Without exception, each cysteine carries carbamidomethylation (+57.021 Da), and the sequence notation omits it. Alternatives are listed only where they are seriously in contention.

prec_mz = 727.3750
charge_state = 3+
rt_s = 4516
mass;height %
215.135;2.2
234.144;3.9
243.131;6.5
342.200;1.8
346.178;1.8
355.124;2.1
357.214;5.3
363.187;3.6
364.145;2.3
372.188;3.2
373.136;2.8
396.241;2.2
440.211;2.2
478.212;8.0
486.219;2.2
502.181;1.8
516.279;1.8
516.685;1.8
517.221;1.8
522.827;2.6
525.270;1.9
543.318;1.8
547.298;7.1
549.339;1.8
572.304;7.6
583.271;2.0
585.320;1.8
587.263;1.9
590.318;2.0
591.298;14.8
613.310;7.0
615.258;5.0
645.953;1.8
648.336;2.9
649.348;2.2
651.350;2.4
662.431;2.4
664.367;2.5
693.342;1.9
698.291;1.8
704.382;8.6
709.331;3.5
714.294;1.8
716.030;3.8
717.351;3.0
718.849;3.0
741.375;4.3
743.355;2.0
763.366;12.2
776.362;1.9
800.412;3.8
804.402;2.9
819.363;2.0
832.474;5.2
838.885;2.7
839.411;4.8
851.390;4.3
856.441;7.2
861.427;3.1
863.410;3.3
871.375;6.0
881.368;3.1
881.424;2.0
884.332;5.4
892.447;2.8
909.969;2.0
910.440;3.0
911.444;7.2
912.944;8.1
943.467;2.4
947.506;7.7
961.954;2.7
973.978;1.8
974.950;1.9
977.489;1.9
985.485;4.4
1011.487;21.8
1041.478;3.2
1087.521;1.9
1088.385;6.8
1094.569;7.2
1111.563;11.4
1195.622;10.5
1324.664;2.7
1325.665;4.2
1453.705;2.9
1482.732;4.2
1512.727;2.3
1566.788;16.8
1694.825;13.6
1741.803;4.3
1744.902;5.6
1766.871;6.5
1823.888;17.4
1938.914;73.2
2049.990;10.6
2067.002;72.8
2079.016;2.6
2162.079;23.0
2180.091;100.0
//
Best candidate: LKDGAELEETFDKIIDESK (confidence 0.99)
Theoretical neutral mass: 2179.0896 Da; Mass error: +6.2 ppm; Explained intensity: 58%; From protein: C3/C5 convertase (LOC106602980, A0A1S3RH23); Measured neutral mass: 2179.103 Da
Matched peaks: 234.144 y2, 357.214 b3, 363.187 y3, 372.188 internal KDGA, 373.136 internal DGAE, 478.212 y4, 591.298 y5, 704.382 y6, 718.849 y12-NH3^2+, 832.474 y7, 839.411 b8-NH3, 856.441 b8, 947.506 y8, 973.978 b17^2+, 985.485 b9, 1094.569 y9, 1195.622 y10, 1324.664 y11, 1325.665 y11 isotope, 1453.705 y12, 1566.788 y13, 1766.871 y15, 1823.888 y16, 1938.914 y17, 2049.990 y18-NH3, 2067.002 y18, 2180.091 parent
Apparently also in the isolation window: LEVVTFDTPFAGR, charge 2, m/z 726.38; its peaks: 342.200 b3, 547.298 y5, 910.440 y8, 1011.487 y9

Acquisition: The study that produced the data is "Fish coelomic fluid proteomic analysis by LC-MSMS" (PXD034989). Peptides were produced with trypsin as the protease. The instrument in this experiment was timsTOF Pro.